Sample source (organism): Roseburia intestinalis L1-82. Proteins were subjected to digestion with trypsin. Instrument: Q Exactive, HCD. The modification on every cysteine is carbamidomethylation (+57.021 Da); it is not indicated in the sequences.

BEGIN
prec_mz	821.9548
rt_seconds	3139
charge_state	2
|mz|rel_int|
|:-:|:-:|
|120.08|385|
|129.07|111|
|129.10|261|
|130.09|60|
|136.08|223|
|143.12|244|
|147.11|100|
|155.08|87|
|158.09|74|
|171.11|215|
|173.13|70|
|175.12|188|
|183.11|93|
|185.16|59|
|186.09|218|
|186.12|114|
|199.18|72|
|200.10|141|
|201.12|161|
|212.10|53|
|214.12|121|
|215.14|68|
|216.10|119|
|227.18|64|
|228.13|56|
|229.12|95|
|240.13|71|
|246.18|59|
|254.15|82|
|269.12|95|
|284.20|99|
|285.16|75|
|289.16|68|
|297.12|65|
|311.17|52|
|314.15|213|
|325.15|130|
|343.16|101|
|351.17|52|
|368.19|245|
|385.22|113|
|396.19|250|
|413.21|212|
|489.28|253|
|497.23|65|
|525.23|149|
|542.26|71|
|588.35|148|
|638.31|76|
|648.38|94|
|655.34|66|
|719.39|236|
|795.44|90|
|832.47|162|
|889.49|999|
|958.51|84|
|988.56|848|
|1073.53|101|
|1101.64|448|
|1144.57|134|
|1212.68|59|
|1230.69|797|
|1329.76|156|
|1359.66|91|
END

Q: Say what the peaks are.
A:
ion	m/z
y1 +R	175.12
y2 +N	289.16
y4 +SL	489.28
y5 +V	588.35
y6 +M	719.39
y7 +L	832.47
y8 +G	889.49
y9 +V	988.56
y10 +I	1101.64
y11 +E	1230.69
y12 +V	1329.76
b2 +GA	129.07
b3 +A	200.10
b4 +N	314.15
b5 +V	413.21
b6 +E	542.26
b7 +I	655.34
y1-17	158.09
y3-17	385.22
y11-18	1212.68
b4-17	297.12
b5-17	396.19
b6-17	525.23
b7-17	638.31
int GL-28	143.12
int GL	171.11
int SL-28	173.13
int SL-18	183.11
int AN	186.09
int NV-28	186.12
int SL	201.12
int NV	214.12
int LN	228.13
int VE	229.12
int ANV	285.16
int NVE-18	325.15
int NVE	343.16

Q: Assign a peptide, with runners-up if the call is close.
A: GAANVEIVGLMVSLNR [99%]

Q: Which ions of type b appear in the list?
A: b2, b3, b4, b5, b6 and b7.